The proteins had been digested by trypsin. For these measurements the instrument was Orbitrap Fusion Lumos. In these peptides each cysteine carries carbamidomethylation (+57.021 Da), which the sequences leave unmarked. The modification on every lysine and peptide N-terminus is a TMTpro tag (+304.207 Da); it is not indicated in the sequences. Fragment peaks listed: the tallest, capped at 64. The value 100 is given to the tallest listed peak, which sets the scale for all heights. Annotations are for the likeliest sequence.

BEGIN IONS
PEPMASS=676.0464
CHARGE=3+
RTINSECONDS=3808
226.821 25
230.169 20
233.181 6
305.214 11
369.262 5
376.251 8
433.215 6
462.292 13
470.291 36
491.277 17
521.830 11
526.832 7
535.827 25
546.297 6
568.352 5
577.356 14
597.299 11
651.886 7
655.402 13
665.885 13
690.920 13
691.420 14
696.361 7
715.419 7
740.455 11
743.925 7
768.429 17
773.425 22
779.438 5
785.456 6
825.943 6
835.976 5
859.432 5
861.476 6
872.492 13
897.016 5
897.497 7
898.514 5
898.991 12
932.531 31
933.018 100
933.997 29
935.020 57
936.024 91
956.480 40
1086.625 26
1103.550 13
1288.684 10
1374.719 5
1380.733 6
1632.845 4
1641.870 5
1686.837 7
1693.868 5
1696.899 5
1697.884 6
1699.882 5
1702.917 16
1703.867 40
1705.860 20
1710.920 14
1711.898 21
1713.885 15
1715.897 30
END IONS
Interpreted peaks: 597.299: y5, 696.361: y6 +V, 859.432: y7 +Y, 956.480: y8 +P, 1103.550: y9 +F, 768.429: y10^2+ +K, 825.943: y11^2+ +D, 376.251: b1 +A, 491.277: b2 +D, 462.292: b3^2+ +K, 535.827: b4^2+ +F, 665.885: b6^2+ +PY, 715.419: b7^2+ +V, 743.925: b8^2+ +G, 785.456: b9-H2O^2+, 835.976: b10-H2O^2+, 305.214: intact tag
Best candidate: ADKFPYVGTTYR (confidence 0.99)
PTMs: only the fixed ones; Elemental formula: C82[13C]14H146N18[15N]4O25; Calculated monoisotopic mass: 2025.1181 Da; Error: -0.3 ppm; Cleavages seen: 8 of 11; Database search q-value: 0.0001; Observed mass: 2025.117 Da; Stretches of unproven order: T9-R12
Another precursor seems to contribute: KSDLTVGAVLSGNR, 3+, precursor 675.74. Ions: 433.215: y4, 546.297: y5, 773.425: y8, 872.492: y9, 1086.625: y11, 1288.684: y13